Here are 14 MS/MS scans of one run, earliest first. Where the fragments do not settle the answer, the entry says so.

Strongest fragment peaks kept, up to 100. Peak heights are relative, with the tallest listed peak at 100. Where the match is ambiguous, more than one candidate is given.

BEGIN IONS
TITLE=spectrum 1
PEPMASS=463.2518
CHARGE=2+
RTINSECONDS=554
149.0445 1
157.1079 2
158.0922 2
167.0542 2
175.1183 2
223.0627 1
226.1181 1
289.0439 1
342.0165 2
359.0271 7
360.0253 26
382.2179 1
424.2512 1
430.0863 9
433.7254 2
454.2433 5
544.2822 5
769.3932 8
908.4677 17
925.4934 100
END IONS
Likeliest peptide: RPQPGASGR, 0.90
Labelled peaks: {"175.12": "y1", "544.28": "y6", "769.39": "y8", "382.22": "b3", "157.11": "y1-H2O", "158.09": "y1-NH3", "454.24": "precursor-H2O^2", "925.49": "precursor"}

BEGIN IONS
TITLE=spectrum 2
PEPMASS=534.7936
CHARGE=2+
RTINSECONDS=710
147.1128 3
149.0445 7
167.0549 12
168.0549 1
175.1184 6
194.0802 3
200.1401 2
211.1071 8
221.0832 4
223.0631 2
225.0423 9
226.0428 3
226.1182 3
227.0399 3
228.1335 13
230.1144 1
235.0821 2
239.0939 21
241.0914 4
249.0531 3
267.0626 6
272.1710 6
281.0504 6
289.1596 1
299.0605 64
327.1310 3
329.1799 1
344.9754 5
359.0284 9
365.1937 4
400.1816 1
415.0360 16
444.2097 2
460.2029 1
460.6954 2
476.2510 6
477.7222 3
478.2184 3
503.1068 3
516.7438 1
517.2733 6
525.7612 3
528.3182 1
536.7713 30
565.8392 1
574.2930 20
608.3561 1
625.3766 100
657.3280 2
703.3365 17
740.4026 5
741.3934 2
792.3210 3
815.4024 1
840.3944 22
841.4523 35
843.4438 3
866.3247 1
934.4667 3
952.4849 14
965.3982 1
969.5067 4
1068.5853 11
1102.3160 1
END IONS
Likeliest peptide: VQTDPQKPR, 0.99
Labelled peaks: {"175.12": "y1", "272.17": "y2", "528.32": "y4", "625.38": "y5", "740.40": "y6", "841.45": "y7", "969.51": "y8", "228.13": "b2", "329.18": "b3", "444.21": "b4", "952.48": "y8-NH3", "476.25": "y8-H2O^2", "211.11": "b2-NH3", "200.14": "a2"}

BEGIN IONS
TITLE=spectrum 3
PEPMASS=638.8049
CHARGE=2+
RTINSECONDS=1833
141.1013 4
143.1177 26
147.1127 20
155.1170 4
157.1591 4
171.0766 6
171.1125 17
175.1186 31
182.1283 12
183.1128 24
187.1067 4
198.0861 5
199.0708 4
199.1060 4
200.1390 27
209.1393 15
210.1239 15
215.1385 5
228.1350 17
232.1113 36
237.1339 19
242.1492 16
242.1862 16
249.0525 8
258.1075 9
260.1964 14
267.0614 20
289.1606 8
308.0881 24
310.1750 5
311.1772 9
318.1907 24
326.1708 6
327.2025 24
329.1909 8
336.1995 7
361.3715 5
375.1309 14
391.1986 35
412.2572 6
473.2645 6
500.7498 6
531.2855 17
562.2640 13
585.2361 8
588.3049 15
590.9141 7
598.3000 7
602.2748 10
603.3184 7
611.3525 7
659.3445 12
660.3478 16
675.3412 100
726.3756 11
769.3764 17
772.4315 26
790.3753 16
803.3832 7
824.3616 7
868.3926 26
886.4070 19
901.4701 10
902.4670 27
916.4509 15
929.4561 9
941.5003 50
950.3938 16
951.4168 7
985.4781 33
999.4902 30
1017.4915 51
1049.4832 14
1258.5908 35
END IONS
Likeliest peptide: QVVC(cam)DLGNPM(ox)K, 0.99
Labelled peaks: {"147.11": "y1", "391.20": "y3", "562.26": "y5", "675.34": "y6", "790.38": "y7", "950.39": "y8", "1049.48": "y9", "228.14": "b2", "327.20": "b3", "886.41": "b8", "611.35": "y6-CH4SO", "726.38": "y7-CH4SO", "985.48": "y9-CH4SO", "210.12": "b2-H2O", "310.18": "b3-NH3", "585.24": "b5-NH3", "868.39": "b8-H2O", "200.14": "a2", "375.13": "internal-VC(cam)D"}

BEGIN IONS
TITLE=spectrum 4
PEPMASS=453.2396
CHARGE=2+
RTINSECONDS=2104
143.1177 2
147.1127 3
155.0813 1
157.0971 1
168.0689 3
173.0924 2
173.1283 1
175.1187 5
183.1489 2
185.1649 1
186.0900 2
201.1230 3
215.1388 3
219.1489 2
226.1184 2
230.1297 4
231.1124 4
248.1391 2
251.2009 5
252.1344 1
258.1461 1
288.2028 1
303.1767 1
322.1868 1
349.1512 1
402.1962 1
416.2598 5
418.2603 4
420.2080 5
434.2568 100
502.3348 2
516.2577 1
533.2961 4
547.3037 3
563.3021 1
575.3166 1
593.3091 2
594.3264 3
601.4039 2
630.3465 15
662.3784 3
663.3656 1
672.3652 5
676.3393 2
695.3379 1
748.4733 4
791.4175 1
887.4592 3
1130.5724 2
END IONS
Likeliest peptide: QFPIGSEK, 0.90
Labelled peaks: {"147.11": "y1", "420.21": "y4", "533.30": "y5", "630.35": "y6", "258.15": "y2-H2O", "402.20": "y4-H2O", "516.26": "y5-NH3", "248.14": "a2"}

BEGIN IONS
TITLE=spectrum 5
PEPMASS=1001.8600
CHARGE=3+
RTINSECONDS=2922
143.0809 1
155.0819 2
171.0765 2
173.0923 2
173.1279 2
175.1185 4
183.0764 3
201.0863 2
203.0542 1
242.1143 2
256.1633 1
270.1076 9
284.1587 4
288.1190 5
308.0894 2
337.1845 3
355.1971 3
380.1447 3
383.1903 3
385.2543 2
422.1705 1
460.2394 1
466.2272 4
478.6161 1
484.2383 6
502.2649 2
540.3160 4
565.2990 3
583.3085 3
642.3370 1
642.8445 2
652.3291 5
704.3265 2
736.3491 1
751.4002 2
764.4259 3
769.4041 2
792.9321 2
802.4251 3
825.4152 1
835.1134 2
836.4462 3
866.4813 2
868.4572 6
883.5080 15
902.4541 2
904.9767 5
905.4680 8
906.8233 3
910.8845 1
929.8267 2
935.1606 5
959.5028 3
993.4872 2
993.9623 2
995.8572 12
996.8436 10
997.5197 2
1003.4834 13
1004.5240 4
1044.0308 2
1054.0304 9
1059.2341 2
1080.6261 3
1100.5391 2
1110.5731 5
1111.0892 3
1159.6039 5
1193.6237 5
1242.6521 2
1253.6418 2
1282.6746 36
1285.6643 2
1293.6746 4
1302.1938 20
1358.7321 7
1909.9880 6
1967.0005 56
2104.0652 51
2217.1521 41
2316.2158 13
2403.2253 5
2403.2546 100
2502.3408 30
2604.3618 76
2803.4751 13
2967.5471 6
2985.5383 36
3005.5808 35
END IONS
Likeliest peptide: EASITVSVLHGTHSGPSYTPVPGSTRPIR, 0.99
Labelled peaks: {"175.12": "y1", "385.25": "y3", "883.51": "y8", "540.32": "y10^2", "764.43": "y14^2", "792.93": "y15^2", "836.45": "y16^2", "904.98": "y17^2", "1909.99": "y18", "1967.00": "y19", "2104.07": "y20", "2217.15": "y21", "2316.22": "y22", "2403.25": "y23", "2502.34": "y24", "1302.19": "y25^2", "1358.73": "y26^2", "2803.48": "y27", "935.16": "y27^3", "201.09": "b2", "288.12": "b3", "866.48": "y8-NH3", "1044.03": "y20-NH3^2", "1193.62": "y23-NH3^2", "1242.65": "y24-H2O^2", "1293.67": "y25-NH3^2", "183.08": "b2-H2O", "270.11": "b3-H2O", "383.19": "b4-H2O", "484.24": "b5-H2O", "583.31": "b6-H2O", "769.40": "b8-H2O", "1100.54": "b22-H2O^2", "173.09": "a2", "995.86": "precursor-H2O^3", "155.08": "internal-GP", "242.11": "internal-SGP"}

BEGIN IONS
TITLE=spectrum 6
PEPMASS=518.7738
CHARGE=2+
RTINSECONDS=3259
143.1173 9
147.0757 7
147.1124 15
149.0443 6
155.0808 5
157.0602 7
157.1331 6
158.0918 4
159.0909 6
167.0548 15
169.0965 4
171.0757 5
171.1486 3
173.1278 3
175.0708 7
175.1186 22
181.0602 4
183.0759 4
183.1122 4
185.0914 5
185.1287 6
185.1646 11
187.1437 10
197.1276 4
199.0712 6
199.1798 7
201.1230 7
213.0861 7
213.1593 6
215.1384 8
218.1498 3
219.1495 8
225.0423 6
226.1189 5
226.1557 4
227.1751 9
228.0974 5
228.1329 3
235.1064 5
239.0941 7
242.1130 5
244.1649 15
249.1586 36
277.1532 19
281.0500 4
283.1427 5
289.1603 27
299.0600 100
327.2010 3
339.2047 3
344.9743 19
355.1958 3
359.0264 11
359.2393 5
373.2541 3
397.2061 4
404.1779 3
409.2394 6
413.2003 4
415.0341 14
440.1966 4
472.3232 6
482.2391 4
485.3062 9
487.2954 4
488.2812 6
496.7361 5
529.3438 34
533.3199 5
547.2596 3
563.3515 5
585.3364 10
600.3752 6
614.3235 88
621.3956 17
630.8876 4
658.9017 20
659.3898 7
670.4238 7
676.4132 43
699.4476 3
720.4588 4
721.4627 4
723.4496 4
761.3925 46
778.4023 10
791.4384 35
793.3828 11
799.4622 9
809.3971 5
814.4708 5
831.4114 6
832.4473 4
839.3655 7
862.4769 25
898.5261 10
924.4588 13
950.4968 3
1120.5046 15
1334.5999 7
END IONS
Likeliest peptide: SSADFGLLAR, 0.99
Labelled peaks: {"175.12": "y1", "359.24": "y3", "472.32": "y4", "529.34": "y5", "676.41": "y6", "791.44": "y7", "862.48": "y8", "175.07": "b2", "158.09": "y1-NH3", "659.39": "y6-NH3", "157.06": "b2-H2O", "228.10": "b3-H2O", "147.08": "a2"}

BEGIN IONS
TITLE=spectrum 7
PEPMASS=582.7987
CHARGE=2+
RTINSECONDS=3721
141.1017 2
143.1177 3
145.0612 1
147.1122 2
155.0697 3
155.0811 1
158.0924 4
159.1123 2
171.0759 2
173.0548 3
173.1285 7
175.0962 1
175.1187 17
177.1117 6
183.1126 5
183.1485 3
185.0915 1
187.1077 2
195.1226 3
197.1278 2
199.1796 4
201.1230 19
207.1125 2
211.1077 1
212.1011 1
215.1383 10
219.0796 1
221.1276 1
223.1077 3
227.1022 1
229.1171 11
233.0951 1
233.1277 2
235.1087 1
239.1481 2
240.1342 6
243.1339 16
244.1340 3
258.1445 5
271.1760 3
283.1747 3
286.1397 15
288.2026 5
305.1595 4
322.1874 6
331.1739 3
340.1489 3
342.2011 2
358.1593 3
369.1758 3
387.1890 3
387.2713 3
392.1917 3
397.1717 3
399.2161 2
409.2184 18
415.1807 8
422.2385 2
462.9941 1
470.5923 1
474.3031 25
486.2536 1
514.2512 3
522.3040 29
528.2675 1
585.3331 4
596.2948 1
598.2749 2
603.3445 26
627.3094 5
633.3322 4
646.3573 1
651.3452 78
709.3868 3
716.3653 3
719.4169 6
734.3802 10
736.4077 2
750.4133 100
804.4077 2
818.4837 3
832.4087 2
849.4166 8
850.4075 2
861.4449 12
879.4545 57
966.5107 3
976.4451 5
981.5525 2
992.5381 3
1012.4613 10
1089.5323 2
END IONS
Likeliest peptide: GDLEVELSFR, 0.99
Labelled peaks: {"175.12": "y1", "322.19": "y2", "409.22": "y3", "522.30": "y4", "651.35": "y5", "750.41": "y6", "879.45": "y7", "992.54": "y8", "173.05": "b2", "286.14": "b3", "415.18": "b4", "514.25": "b5", "158.09": "y1-NH3", "305.16": "y2-NH3", "392.19": "y3-NH3", "633.33": "y5-H2O", "861.44": "y7-H2O", "397.17": "b4-H2O", "145.06": "a2", "258.14": "a3", "387.19": "a4", "486.25": "a5", "173.13": "internal-LS-CO", "183.11": "internal-LS-H2O", "201.12": "internal-LS", "207.11": "internal-SF-CO", "215.14": "internal-LE-CO", "229.12": "internal-DL", "235.11": "internal-SF", "243.13": "internal-LE", "340.15": "internal-DLE-H2O", "342.20": "internal-LEV", "358.16": "internal-DLE"}

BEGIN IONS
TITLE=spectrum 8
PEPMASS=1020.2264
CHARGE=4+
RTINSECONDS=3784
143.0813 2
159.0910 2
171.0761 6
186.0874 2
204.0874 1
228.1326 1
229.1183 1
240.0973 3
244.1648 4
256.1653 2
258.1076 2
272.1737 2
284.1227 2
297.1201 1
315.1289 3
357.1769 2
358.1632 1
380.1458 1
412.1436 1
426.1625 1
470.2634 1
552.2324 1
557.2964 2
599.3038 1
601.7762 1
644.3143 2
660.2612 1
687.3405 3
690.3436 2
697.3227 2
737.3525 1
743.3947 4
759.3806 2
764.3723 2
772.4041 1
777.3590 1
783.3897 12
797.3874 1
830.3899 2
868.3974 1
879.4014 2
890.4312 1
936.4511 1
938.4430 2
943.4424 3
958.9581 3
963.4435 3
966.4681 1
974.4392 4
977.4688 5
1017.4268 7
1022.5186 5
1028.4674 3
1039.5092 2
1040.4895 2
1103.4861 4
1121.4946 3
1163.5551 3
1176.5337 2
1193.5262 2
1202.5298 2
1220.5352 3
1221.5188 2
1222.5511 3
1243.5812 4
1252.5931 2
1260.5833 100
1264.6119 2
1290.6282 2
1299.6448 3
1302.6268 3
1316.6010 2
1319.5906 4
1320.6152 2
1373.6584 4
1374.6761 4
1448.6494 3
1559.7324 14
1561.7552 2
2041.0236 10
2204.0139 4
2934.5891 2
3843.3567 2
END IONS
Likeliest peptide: EQDGFTGKEEVVEQGELNATEEVWIPGEGHPESPEPK, 0.90
Labelled peaks: {"244.16": "y2", "470.26": "y4", "557.30": "y5", "783.39": "y7", "977.47": "y9", "1163.56": "y11", "1260.58": "y12", "1373.66": "y13", "687.34": "y13^2", "1559.73": "y14", "958.96": "y17^2", "258.11": "b2", "1121.49": "b10", "1220.54": "b11", "1319.59": "b12", "1448.65": "b13", "938.44": "b17^2", "1243.58": "y12-NH3", "240.10": "b2-H2O", "412.14": "b4-H2O", "660.26": "b6-H2O", "974.44": "b9-H2O", "552.23": "b10-H2O^2", "1202.53": "b11-H2O", "601.78": "b11-H2O^2", "186.09": "internal-QG", "228.13": "internal-LN", "229.12": "internal-EV", "284.12": "internal-PGE", "297.12": "internal-EQG-H2O", "315.13": "internal-EQG", "357.18": "internal-VEQ", "358.16": "internal-EEV", "159.09": "Imm-W"}

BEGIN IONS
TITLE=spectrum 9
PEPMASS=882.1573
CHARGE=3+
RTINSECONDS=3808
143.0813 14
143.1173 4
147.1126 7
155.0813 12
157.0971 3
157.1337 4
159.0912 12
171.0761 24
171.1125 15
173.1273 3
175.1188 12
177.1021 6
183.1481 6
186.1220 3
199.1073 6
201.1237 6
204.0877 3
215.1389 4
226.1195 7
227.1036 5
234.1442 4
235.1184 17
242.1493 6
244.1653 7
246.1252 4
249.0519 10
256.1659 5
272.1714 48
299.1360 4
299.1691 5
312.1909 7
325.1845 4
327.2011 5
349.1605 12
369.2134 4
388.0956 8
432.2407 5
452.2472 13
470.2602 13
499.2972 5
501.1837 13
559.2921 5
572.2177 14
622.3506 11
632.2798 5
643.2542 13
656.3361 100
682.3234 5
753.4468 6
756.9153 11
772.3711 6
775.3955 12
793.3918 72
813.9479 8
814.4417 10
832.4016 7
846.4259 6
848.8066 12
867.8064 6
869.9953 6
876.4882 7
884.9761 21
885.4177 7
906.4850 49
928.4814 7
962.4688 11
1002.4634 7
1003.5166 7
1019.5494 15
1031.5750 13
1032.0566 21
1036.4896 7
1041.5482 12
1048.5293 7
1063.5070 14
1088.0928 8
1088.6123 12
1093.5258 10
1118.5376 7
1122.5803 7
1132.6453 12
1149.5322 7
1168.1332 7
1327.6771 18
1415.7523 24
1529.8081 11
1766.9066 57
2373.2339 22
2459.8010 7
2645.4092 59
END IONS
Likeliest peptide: TPLSALGLKPHNPADILLHPTGEPR, 0.99
Labelled peaks: {"175.12": "y1", "272.17": "y2", "559.29": "y5", "656.34": "y6", "793.39": "y7", "906.49": "y8", "1019.55": "y9", "1132.65": "y10", "1415.75": "y13", "1529.81": "y14", "1031.58": "y19^2", "1088.09": "y20^2", "199.11": "b2", "312.19": "b3", "470.26": "b5", "753.45": "b8", "756.92": "b15^2", "870.00": "b17^2", "775.40": "y7-H2O", "452.25": "b5-H2O", "622.35": "b7-H2O", "171.11": "a2", "876.49": "precursor-NH3^3", "173.13": "internal-LS-CO", "201.12": "internal-LS", "227.10": "internal-EP", "235.12": "internal-PH", "242.15": "internal-ALG", "349.16": "internal-PHN", "369.21": "internal-PLSA", "632.28": "internal-PHNPAD"}

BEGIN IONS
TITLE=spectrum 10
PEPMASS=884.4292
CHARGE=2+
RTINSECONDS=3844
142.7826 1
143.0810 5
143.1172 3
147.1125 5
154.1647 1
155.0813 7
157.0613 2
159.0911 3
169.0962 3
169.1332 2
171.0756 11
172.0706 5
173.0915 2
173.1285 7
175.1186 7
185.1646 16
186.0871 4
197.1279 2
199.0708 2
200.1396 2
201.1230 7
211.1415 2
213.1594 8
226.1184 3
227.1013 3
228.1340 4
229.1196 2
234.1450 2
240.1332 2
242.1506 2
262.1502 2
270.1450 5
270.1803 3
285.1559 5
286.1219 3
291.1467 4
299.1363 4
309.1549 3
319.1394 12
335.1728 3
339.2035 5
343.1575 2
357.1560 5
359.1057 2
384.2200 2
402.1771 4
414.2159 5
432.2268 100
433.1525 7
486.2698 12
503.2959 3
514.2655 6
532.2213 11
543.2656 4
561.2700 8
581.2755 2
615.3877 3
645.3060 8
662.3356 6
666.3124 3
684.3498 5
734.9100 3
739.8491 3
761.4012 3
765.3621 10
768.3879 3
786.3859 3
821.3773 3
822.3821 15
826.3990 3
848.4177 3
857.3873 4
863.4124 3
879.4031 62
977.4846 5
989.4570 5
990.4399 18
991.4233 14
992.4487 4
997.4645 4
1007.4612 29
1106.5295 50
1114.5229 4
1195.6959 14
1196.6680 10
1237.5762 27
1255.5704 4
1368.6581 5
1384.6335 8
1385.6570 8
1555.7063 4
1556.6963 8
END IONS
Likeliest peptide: none found

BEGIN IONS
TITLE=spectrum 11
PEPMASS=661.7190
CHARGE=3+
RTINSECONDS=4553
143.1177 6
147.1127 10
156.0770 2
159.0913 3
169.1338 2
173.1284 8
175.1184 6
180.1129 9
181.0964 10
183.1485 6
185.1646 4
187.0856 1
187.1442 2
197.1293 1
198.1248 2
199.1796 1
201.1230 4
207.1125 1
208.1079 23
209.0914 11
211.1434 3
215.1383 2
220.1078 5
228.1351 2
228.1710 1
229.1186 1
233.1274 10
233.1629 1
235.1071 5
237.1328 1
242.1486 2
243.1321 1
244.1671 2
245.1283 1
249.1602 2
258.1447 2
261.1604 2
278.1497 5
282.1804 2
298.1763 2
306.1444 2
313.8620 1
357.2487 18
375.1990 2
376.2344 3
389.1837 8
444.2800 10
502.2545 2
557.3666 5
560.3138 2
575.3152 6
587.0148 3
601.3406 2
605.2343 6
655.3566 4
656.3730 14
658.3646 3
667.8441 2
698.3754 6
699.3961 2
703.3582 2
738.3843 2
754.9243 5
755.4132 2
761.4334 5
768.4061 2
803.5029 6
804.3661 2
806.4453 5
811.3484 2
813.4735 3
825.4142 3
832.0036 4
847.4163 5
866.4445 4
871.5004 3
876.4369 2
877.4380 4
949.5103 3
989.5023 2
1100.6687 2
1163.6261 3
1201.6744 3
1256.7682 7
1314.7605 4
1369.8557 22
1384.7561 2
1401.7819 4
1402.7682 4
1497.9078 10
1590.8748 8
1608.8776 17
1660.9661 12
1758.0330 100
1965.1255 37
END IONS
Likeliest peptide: QPPYQLRPSLFVLSPIK, 0.99
Labelled peaks: {"147.11": "y1", "357.25": "y3", "444.28": "y4", "557.37": "y5", "803.50": "y7", "1100.67": "y10", "1256.77": "y11", "1369.86": "y12", "1497.91": "y13", "1660.97": "y14", "1758.03": "y15", "208.11": "b2-H2O", "209.09": "b2-NH3", "306.14": "b3-NH3", "866.44": "b7-NH3", "1163.63": "b10-NH3", "655.36": "b11-H2O^2", "761.43": "b13-H2O^2", "1608.88": "b14-H2O", "198.12": "a2", "173.13": "internal-SL-CO", "183.15": "internal-PI-CO", "201.12": "internal-SL", "211.14": "internal-PI", "233.16": "internal-LF-CO", "242.15": "internal-QL", "261.16": "internal-LF", "298.18": "internal-PSL", "389.18": "internal-PYQ", "658.36": "internal-PYQLR", "755.41": "internal-PPYQLR"}

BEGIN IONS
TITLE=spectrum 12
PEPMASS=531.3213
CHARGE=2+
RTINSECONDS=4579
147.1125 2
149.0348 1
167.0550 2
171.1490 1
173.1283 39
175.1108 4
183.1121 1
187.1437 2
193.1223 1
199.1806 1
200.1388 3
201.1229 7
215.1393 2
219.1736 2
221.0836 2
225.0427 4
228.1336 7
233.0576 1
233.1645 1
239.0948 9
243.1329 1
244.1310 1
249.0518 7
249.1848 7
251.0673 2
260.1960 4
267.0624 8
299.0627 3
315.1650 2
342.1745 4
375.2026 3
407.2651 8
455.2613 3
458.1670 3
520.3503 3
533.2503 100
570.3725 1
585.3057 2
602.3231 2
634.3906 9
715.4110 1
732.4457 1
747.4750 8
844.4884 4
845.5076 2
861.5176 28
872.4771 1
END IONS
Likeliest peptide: SLNLNIFLK, 0.99
Labelled peaks: {"147.11": "y1", "260.20": "y2", "407.27": "y3", "520.35": "y4", "634.39": "y5", "747.48": "y6", "861.52": "y7", "201.12": "b2", "315.17": "b3", "844.49": "y7-NH3", "183.11": "b2-H2O", "173.13": "a2", "342.17": "internal-NLN", "375.20": "internal-NIF", "455.26": "internal-LNLN"}

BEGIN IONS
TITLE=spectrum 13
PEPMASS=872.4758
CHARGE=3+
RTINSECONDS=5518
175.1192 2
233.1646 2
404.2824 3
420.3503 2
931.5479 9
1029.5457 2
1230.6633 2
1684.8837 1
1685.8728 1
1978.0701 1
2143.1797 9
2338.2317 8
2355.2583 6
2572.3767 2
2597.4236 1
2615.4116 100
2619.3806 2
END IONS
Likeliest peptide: LFPDFFTRVALYVDWIRSTLR, 0.60
Labelled peaks: {"175.12": "y1", "931.55": "y7", "2143.18": "y17", "2355.26": "y19", "1684.88": "b14", "1029.55": "y8-NH3", "2338.23": "y19-NH3", "233.16": "a2", "2615.41": "precursor", "1685.87": "b14 13C"}

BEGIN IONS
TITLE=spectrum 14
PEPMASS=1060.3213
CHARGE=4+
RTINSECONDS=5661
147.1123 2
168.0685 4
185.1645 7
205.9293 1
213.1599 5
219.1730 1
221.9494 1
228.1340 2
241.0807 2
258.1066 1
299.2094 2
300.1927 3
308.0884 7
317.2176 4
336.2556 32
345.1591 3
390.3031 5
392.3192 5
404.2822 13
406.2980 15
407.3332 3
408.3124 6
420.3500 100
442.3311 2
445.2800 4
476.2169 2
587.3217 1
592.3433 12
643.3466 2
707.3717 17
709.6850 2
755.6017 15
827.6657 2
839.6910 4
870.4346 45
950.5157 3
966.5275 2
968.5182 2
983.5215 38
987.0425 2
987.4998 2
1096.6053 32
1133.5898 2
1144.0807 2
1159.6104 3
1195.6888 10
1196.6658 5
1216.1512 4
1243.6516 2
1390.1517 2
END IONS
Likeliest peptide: LVSYSGVLFFLKQQSQFLC(cam)LAVQEGSLVLLYDFGAGLK, 0.90
Labelled peaks: {"147.11": "y1", "317.22": "y3", "445.28": "y5", "592.34": "y6", "707.37": "y7", "870.43": "y8", "983.52": "y9", "1096.61": "y10", "1195.69": "y11", "213.16": "b2", "300.19": "b3", "966.53": "b9", "987.04": "b17^2", "299.21": "y3-H2O", "185.16": "a2", "228.13": "internal-VQ", "258.11": "internal-QE", "345.16": "internal-C(cam)LA"}

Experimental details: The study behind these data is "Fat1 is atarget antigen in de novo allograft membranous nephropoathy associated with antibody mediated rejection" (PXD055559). Biological source: Homo sapiens. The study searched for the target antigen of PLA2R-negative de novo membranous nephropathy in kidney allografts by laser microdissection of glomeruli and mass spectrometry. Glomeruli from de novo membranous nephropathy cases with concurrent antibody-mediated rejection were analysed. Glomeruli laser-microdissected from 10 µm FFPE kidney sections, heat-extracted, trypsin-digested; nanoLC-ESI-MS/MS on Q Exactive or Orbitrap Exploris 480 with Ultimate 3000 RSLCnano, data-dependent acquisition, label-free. Sample conditions: material: kidney allograft glomeruli (laser-microdissected, FFPE). Proteins were digested with trypsin.